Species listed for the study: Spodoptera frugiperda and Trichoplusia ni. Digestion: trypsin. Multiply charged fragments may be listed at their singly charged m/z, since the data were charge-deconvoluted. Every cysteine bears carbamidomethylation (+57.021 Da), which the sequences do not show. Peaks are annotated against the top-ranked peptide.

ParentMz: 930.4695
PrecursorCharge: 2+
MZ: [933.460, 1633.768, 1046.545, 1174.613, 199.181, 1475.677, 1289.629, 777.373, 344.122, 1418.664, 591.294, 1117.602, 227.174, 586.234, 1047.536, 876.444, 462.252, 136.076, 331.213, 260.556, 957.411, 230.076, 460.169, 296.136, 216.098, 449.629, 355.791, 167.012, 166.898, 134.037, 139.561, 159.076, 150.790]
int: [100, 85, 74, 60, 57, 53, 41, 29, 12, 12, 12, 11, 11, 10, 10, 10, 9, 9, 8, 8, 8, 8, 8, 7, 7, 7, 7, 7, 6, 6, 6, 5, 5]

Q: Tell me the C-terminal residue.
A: R, that is, arginine.

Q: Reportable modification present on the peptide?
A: None to report.

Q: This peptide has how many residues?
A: 18 amino acid residues.

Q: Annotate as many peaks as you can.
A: 331.21 y3, 462.25 y4, 591.29 y5, 777.37 y6, 876.44 y7, 933.46 y8, 1046.55 y9, 1117.60 y10, 1174.61 y11, 1289.63 y12, 1418.66 y13, 1475.68 y14, 1633.77 y16, 227.17 b2, 199.18 a2, 159.08 internal SA, 216.10 internal SAG

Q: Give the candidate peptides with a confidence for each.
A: LISAGEDGALGVWEMGVR - 99%

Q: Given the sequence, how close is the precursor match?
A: -0.2 ppm, based on a calculated m/z of 930.4696.